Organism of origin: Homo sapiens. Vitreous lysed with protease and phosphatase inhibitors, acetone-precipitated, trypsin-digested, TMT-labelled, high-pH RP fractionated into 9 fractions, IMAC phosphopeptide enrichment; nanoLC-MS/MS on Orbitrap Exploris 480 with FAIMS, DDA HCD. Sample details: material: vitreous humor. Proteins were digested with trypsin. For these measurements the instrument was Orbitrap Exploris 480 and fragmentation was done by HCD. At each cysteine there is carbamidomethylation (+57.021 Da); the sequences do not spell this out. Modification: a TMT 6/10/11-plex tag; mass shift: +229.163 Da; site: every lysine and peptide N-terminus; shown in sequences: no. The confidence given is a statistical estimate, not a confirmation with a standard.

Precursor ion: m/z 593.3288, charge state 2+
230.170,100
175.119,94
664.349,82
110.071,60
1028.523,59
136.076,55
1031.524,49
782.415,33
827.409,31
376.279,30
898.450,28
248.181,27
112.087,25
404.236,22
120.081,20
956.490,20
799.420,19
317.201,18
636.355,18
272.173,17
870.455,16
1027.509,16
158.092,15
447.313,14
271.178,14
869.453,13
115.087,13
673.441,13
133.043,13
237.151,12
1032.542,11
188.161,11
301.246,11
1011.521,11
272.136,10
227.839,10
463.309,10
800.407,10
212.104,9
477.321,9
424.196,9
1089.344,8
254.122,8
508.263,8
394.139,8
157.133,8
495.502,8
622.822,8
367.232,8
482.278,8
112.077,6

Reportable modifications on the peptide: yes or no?
No, none.

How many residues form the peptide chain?
8 residues long.

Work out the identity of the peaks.
175.119 = y1, 782.415 = y6, 869.453 = y7, 317.201 = b1, 404.236 = b2, 664.349 = b4, 827.409 = b5, 898.450 = b6, 1011.521 = b7, 158.092 = y1-NH3, 271.178 = y2-NH3, 636.355 = a4, 799.420 = a5, 870.455 = a6, 112.087 = imm R-NH3, 136.076 = imm Y, 230.170 = intact tag

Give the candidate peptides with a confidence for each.
SSPYYALR (prob. 98%)

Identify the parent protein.
Cartilage acidic protein 1 (CRTAC1, Q9NQ79), residues 101 to 108.